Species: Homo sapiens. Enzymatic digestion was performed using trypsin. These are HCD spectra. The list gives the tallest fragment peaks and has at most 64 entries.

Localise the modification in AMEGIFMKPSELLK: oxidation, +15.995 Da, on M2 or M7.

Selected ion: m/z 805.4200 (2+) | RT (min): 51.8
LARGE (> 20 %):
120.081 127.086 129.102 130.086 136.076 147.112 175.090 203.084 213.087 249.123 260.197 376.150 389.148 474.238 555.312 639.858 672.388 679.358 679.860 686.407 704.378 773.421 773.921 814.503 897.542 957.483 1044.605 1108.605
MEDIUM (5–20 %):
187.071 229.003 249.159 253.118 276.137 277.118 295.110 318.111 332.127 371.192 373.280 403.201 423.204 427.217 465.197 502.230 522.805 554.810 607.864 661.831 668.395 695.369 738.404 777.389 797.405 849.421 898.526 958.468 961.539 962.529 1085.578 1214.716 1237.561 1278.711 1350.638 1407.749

The modification resides on M7; written in full, AMEGIFM[+15.9949]KPSELLK. When tested against b2 at 203.084, b4 at 389.148 and y9 at 1108.605, the placement at M7 holds and the placement at M2 does not.

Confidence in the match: 99%
Peak labels: 120.081 [imm F]; 129.102 [y1-H2O]; 130.086 [y1-NH3]; 147.112 [y1]; 175.090 [a2]; 187.071 [int. EG]; 203.084 [b2]; 260.197 [y2]; 276.137 [int. M[+15.9949]K]; 295.110 [int. FM[+15.9949]]; 318.111 [int. MEG]; 332.127 [b3]; 373.280 [y3]; 389.148 [b4]; 423.204 [int. FM[+15.9949]K]; 427.217 [int. PSEL]; 474.238 [a5]; 502.230 [b5]; 522.805 [y9-CH4SO 2+]; 554.810 [y9 2+]; 607.864 [y11-CH4SO 2+]; 639.858 [y11 2+]; 668.395 [y6-H2O]; 686.407 [y6]; 695.369 [y12-H2O 2+]; 704.378 [y12 2+]; 773.421 [precursor-CH4SO 2+]; 773.921 [precursor-CH4SO 2+ isotope]; 814.503 [y7]; 897.542 [y8-CH4SO]; 957.483 [b9-CH4SO]; 961.539 [y8]; 1044.605 [y9-CH4SO]; 1108.605 [y9]; 1214.716 [y11-CH4SO]; 1237.561 [b11]; 1278.711 [y11]; 1350.638 [b12]; 1407.749 [y12]